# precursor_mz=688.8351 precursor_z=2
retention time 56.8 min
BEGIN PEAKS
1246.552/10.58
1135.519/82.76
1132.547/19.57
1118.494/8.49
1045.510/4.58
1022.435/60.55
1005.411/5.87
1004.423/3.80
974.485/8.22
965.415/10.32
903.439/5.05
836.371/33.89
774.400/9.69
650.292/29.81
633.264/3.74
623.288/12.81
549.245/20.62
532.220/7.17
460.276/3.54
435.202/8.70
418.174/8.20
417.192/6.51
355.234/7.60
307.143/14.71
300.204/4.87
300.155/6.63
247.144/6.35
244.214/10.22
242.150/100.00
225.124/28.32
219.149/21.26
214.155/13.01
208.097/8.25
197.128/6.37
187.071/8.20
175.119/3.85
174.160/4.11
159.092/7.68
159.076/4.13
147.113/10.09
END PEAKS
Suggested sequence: IQLGEWTNQC(cam)K - 99%
Precursor mass error: +0.2 ppm | Matched intensity: 82%
Fragment ions:
y1	147.113
int GE-CO	159.076
imm W	159.092
int GE	187.071
a2	214.155
b2-NH3	225.124
b2	242.150
int LGE	300.155
y2	307.143
b3	355.234
y3-H2O	417.192
y3-NH3	418.174
y3	435.202
y4-NH3	532.220
y4	549.245
y10-H2O++	623.288
y5-NH3	633.264
y5	650.292
y6	836.371
y7	965.415
y8-H2O	1004.423
y8-NH3	1005.411
y8	1022.435
y9-NH3	1118.494
y9	1135.519
y10-NH3	1246.552

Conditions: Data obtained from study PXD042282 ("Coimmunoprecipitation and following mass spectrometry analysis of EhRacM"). organism=Entamoeba histolytica HM-1:IMSS. Experimental condition: strain: HM-1:IMSS; material: trophozoites; genotype: HA-EhRacM overexpression; treatment: DSP crosslinking; medium: BIS medium; extract: anti-HA co-immunoprecipitation eluate. For digestion, trypsin was used. Instrument | Orbitrap Fusion Lumos.